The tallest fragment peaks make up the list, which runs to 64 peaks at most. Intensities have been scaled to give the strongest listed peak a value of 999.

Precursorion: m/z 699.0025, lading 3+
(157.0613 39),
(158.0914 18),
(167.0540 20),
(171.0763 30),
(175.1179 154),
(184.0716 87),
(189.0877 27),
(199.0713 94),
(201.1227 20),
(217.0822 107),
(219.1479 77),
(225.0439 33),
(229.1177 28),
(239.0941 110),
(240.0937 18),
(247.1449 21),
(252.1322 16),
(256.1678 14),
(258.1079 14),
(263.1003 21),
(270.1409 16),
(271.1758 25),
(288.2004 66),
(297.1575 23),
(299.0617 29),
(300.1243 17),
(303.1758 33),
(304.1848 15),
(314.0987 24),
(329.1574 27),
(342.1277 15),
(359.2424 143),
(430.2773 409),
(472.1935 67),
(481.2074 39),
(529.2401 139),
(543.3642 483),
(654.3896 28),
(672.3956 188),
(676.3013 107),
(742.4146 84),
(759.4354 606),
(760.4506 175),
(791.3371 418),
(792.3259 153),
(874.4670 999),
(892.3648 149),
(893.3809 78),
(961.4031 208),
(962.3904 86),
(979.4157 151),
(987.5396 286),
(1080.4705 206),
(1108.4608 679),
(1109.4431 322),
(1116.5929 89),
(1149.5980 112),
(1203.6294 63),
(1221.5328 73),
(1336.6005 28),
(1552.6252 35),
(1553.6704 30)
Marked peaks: y8 = 874.4670, b10 = 1108.4608, y7 = 759.4354, y5 = 543.3642, b7 = 791.3371, y4 = 430.2773, y9 = 987.5396, b9-18 = 961.4031, y6 = 672.3956, y1 = 175.1179, b9 = 979.4157, b8 = 892.3648, y3 = 359.2424, b5 = 529.2401, b6 = 676.3013, internal DT = 217.0822, internal DT-18 = 199.0713, y10 = 1116.5929, b9-17 = 962.3904, y7-17 = 742.4146, b11 = 1221.5328, y2 = 288.2004, y11 = 1203.6294, b9-18^2+ = 481.2074, b14 = 1552.6252, internal TS-18 = 171.0763, internal ID = 229.1177, y6-18 = 654.3896, b3 = 329.1574, internal TS = 189.0877, y2-17 = 271.1758, internal ID-28 = 201.1227, y1-17 = 158.0914, internal IAA = 256.1678
Peptide call: GDRAEFDTSEIDSEIAALR (prob. 0.99)
PTMs: none
Mass error: -0.4 ppm
Explained intensity: 77%
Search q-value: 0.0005
From protein: Mannose-binding protein C (Mbl2, P41317)
Residues whose order the peaks leave open: G1-R3, A4-E5

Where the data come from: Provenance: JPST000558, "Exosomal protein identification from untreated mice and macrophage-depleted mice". The biological source of the sample is Mus musculus. The sample: material: plasma-derived exosomes; treatment: untreated. Digestion was done with trypsin. Which instrument? Q Exactive.